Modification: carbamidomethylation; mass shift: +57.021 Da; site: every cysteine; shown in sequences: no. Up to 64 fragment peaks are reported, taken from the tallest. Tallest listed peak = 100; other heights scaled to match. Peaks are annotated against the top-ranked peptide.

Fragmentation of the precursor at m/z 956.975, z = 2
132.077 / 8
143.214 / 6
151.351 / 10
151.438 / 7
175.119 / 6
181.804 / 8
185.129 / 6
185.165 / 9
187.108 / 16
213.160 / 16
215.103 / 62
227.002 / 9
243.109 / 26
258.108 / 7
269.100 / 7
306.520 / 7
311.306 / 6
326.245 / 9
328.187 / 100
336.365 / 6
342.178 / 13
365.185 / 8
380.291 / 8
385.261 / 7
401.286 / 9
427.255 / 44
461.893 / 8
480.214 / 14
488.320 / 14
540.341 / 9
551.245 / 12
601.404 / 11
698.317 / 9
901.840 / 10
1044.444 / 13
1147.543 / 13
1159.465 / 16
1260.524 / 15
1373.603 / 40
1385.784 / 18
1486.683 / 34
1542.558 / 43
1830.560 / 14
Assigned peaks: 185.17 internal-VL-CO; 187.11 a2; 213.16 internal-VL; 215.10 b2; 326.25 internal-LVL; 328.19 b3; 365.19 y3; 427.26 b4; 480.21 y4; 540.34 b5; 551.25 y5; 698.32 y6; 1044.44 y9; 1159.47 y10; 1260.52 y11; 1373.60 y12; 1486.68 y13
Suggested sequence: DVLVLLTDMTNFADSMK
Match confidence: 80%
Also possible: DVLVLLTDMTNFADAM(ox)K 5%
Different peptides fit this precursor.

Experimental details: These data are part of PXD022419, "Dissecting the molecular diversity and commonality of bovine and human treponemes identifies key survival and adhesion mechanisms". Experimental condition: organism: Treponema phagedenis; material: cell pellet. The protease here was trypsin. Instrument used: Q Exactive.